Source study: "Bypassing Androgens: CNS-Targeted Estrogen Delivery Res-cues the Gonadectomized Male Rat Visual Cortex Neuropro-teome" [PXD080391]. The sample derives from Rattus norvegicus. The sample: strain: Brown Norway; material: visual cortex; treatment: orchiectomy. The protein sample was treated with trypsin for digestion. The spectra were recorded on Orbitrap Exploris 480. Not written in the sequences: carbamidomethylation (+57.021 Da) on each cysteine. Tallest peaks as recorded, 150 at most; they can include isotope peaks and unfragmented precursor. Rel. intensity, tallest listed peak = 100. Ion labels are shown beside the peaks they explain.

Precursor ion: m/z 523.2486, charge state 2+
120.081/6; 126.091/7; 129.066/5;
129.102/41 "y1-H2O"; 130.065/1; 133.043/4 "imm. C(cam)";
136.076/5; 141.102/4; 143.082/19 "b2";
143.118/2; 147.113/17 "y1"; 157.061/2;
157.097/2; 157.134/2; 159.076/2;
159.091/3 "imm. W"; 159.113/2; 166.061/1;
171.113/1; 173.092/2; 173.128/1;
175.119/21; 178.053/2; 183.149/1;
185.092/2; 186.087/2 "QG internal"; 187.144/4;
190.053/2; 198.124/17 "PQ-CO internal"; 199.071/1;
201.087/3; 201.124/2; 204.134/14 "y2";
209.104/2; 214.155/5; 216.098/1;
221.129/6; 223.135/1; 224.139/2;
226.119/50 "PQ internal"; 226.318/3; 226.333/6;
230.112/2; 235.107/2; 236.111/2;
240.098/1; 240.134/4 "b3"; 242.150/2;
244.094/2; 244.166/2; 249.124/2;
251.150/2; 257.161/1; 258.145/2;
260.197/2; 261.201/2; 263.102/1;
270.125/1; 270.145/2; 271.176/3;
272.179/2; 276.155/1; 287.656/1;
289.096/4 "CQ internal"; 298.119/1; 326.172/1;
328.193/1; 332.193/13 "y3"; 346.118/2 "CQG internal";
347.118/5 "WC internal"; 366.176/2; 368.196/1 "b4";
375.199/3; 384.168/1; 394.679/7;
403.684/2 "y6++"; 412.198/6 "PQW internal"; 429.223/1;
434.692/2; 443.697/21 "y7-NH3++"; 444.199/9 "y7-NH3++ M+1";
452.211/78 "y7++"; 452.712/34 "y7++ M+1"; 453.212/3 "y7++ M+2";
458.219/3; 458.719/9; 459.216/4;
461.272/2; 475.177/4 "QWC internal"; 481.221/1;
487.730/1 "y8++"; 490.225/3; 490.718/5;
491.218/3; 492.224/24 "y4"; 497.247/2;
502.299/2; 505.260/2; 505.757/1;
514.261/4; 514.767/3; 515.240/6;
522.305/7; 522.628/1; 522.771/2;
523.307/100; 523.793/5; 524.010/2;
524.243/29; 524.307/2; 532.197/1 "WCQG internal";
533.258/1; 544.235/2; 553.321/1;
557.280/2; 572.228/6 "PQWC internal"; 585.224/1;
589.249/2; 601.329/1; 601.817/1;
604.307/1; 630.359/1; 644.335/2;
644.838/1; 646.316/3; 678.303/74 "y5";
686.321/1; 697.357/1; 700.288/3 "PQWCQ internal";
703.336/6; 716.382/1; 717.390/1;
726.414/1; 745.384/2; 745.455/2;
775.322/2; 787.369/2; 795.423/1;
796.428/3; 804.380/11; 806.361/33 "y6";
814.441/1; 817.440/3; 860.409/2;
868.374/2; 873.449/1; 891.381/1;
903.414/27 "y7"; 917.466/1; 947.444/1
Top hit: AAPQWCQGK 99%
PTMs: only the fixed ones
Bond coverage: 8 of 8
Measured neutral mass: 1044.483 Da
Stretches of unproven order: none